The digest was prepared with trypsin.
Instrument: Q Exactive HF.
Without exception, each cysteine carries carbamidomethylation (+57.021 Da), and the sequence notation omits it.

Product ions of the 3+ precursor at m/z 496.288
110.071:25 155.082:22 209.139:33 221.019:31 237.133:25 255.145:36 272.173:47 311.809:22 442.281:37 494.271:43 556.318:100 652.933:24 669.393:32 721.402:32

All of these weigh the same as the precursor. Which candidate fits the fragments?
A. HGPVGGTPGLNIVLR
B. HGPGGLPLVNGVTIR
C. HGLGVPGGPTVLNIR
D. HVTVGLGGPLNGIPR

HVTVGLGGPLNGIPR, candidate D.

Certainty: 99%
Matched peaks: {"y2": 272.17, "y4": 442.28, "y5": 556.32, "y6": 669.39, "b2": 237.13, "b5": 494.27, "b8": 721.40, "y2-NH3": 255.15, "a2": 209.14, "int. GP": 155.08, "imm(H)": 110.07}